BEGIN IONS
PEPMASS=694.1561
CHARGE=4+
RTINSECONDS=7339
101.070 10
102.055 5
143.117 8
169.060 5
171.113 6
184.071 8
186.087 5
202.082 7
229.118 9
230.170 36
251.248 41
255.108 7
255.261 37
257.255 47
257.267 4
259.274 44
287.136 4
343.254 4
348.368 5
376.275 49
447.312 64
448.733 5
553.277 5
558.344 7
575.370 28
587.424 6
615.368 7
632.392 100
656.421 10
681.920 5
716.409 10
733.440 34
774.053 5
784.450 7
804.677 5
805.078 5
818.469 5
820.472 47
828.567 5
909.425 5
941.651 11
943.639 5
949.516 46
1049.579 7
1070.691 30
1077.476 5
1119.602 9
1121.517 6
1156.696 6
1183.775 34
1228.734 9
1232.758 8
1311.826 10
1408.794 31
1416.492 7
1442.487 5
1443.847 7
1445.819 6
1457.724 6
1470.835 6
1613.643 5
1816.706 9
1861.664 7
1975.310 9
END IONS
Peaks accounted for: Q immonium = 101.070 | E immonium = 102.055 | internal-AV-CO = 143.117 | internal-AV = 171.113 | internal-NS-H2O = 184.071 | internal-AN = 186.087 | internal-NS = 202.082 | internal-VE = 229.118 | tag ion = 230.170 | internal-TGQ = 287.136 | y1 = 376.275 | y2 = 447.312 | y3-NH3 = 558.344 | y3 = 575.370 | b1 = 587.424 | y4-NH3 = 615.368 | y4 = 632.392 | b7^2+ = 656.421 | y5-NH3 = 716.409 | y5 = 733.440 | y6 = 820.472 | b3 = 828.567 | b4 = 941.651 | y7 = 949.516 | b5 = 1070.691 | y9 = 1119.602 | b6 = 1183.775 | b7 = 1311.826
Sequences that fit:
- [TMT6plex]-K[TMT6plex]QLLELQANSAAVESTGQAK[TMT6plex]	firm
Chemical formula: C112[13C]12H212N29[15N]3O38 | Theoretical neutral mass: 2772.5954 Da | Mass error: -0.0 ppm | Bond coverage: 14 of 19 | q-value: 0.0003 | From protein: Major vault protein (MGAL_10B062589, A0A8B6C847) | Species: Mytilus galloprovincialis

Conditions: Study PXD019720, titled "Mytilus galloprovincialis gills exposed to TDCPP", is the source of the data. Species sampled: Mytilus galloprovincialis. Digest: trypsin. Recorded on LTQ Orbitrap Elite.